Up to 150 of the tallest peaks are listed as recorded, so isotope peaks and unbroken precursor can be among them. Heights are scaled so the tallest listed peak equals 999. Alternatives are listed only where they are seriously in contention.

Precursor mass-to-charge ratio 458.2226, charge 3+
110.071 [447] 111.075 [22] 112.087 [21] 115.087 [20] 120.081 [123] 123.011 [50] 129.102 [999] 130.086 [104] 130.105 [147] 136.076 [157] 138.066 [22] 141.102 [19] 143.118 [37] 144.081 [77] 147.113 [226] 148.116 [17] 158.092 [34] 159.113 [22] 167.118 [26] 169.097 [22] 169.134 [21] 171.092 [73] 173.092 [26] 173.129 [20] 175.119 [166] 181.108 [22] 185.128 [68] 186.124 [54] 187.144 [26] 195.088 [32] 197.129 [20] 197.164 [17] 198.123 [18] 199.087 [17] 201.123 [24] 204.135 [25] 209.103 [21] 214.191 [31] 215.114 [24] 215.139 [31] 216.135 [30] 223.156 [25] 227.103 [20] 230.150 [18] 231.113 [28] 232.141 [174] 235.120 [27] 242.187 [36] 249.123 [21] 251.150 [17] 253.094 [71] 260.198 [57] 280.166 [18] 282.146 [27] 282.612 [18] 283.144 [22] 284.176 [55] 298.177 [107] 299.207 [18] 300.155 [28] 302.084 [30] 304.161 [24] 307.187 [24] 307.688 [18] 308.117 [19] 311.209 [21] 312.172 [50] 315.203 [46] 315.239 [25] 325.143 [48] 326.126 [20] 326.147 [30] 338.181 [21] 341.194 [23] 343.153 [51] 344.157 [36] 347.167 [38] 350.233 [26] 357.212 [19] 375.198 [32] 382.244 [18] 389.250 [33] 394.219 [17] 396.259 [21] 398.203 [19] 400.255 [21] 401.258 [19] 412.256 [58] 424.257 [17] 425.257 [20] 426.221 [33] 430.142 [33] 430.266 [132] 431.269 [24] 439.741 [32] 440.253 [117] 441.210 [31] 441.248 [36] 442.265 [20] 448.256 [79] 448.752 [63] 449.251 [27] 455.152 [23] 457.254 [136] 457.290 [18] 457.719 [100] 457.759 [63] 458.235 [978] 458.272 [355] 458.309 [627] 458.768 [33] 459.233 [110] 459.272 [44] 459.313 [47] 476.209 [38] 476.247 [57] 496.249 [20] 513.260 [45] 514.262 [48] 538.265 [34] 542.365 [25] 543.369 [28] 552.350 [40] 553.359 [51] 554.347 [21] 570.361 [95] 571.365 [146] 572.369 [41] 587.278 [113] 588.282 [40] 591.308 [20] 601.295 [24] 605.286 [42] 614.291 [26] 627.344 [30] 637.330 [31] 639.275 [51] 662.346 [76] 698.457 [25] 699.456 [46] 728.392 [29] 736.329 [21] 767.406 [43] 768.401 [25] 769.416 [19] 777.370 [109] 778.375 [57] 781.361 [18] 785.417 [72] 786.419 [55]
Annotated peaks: {"175.119": "y1", "304.161": "y2", "375.198": "y3", "476.247": "y4", "605.286": "y5", "736.329": "y6", "201.123": "b2", "338.181": "b3", "538.265": "b5", "637.330": "b6", "158.092": "y1-NH3", "458.235": "y4-H2O", "587.278": "y5-H2O", "173.129": "a2", "110.071": "imm(H)", "112.087": "imm(R-NH3)", "111.075": "imm(H)+i", "588.282": "y5-H2O+i"}
Putative peptide: LSHAEVMETAER - confident, 99%
Modifications: none; Backbone bonds with an ion: 9 of 11; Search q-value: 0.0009; Order not fixed by the main ion series: L1-S2, A4-E5

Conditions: Protein digestion was performed with trypsin. MS instrument: Orbitrap Exploris 480 | fragmentation: HCD.